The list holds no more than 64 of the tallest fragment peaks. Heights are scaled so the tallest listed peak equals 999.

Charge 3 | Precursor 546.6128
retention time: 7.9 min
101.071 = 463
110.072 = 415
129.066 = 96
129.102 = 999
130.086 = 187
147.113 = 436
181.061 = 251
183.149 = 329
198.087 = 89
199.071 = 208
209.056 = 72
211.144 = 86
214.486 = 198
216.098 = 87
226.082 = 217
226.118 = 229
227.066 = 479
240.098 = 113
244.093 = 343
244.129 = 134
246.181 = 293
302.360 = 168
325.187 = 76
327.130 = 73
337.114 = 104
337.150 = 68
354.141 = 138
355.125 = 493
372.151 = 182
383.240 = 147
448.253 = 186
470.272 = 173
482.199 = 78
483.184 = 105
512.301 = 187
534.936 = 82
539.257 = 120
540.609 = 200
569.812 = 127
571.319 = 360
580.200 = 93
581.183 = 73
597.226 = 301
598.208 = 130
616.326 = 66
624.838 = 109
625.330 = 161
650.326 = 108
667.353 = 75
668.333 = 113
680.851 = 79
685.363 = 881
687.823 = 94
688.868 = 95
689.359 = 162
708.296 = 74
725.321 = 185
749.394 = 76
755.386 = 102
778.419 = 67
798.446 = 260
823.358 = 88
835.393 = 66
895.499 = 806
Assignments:
147.113	y1 +K
246.181	y2 +V
383.240	y3 +H
470.272	y4 +S
571.319	y5 +T
685.363	y6 +N
798.446	y7 +I
895.499	y8 +P
448.253	y8++
512.301	y9++ +K
569.812	y10++ +D
755.386	y13++ +DQQ
244.093	b2 +QD
372.151	b3 +Q
129.102	y1-H2O
130.086	y1-NH3
667.353	y6-H2O
668.333	y6-NH3
624.838	y11-H2O++
625.330	y11-NH3++
688.868	y12-H2O++
689.359	y12-NH3++
226.082	b2-H2O
227.066	b2-NH3
354.141	b3-H2O
355.125	b3-NH3
482.199	b4-H2O
483.184	b4-NH3
597.226	b5-H2O
598.208	b5-NH3
725.321	b6-H2O
823.358	b7-NH3
687.823	b12-H2O++
101.071	a1
216.098	a2
540.609	p-H2O+++
183.149	int PI-CO
211.144	int PI
244.129	int DK
325.187	int PIN
650.326	int PINTSH
110.072	imm(H)
Assignment: QDQQDKPINTSHVK
Assignment confidence: 99%
Modifications: none
Calculated mass: 1636.8169 Da
Matched intensity: 81%
Bonds covered: 13 of 13
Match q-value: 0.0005
Neutral mass: 1636.817 Da

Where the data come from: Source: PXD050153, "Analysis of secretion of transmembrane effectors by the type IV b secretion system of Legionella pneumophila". Biological source: Legionella pneumophila. Digest: trypsin. Peptides were fragmented with HCD and the spectra were recorded on Q Exactive.